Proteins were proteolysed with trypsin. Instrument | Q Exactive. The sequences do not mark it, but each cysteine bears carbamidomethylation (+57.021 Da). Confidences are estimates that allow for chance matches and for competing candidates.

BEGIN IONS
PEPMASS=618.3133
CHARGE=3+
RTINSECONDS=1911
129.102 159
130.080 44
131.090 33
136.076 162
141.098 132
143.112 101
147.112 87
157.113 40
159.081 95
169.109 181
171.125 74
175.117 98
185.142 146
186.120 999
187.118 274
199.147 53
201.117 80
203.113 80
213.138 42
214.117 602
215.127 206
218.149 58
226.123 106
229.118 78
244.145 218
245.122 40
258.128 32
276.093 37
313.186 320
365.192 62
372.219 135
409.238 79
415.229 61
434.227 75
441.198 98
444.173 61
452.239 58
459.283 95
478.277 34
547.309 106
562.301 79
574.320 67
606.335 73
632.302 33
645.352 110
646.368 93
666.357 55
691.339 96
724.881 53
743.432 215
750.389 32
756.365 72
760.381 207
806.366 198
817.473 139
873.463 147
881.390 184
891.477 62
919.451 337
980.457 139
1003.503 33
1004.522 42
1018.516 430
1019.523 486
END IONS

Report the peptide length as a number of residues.
It has 17 residues.

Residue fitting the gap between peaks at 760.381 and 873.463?
Difference 113.082, in line with leucine or isoleucine (L/I) (residue mass 113.084).

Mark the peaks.
- y1-H2O, 129.102
- y1, 147.112
- y4-NH3^2, 186.120
- y2, 218.149
- b3, 365.192
- b7^2, 441.198
- b4, 478.277
- y6, 574.320
- b5, 606.335
- y7, 645.352
- y8, 760.381
- y9, 873.463
- b7, 881.390
- b8, 980.457

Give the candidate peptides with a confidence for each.
VQHIQCDVLDAADAVAK (prob. 99%)

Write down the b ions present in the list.
b3, b4, b5, b7 and b8.

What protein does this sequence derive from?
(wild Malaysian banana) hypothetical protein (GSMUA_123130.1, A0A804IQM2, Musa acuminata), residues 93 to 109; number of other genes with the same peptide: 1.